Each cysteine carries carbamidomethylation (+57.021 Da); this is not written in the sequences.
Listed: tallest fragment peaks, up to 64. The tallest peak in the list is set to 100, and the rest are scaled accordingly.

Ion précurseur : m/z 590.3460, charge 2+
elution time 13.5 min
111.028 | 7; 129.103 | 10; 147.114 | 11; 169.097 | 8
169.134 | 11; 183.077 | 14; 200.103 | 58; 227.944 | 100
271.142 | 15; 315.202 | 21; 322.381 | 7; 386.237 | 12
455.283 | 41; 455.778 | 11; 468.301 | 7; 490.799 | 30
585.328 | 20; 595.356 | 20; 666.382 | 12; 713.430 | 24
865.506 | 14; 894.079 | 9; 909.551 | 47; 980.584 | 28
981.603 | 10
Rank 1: AQAPVKAQAPAK
Confidence in the match: high
Modified residues: none
Calculated monoisotopic mass: 1178.6772 Da
Error: +0.2 ppm
Matched intensity: 68%
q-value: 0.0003
Observed mass: 1178.677 Da
Ion assignments:
- y1-18, 129.103
- y1, 147.114
- internal-AP, 169.097
- b2-17, 183.077
- b2, 200.103
- b3, 271.142
- y3, 315.202
- y4, 386.237
- y9(2+), 455.283
- y10(2+), 490.799
- y6, 585.328
- b6, 595.356
- b7, 666.382
- y7, 713.430
- y9, 909.551
- y10, 980.584

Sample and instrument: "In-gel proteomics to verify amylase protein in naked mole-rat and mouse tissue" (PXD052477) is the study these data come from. The study's record names Mus musculus and Heterocephalus glaber. Experimental condition: extract: in-gel tryptic digest. Protease used: trypsin. Spectra were acquired by HCD fragmentation; the instrument was Orbitrap Exploris 480.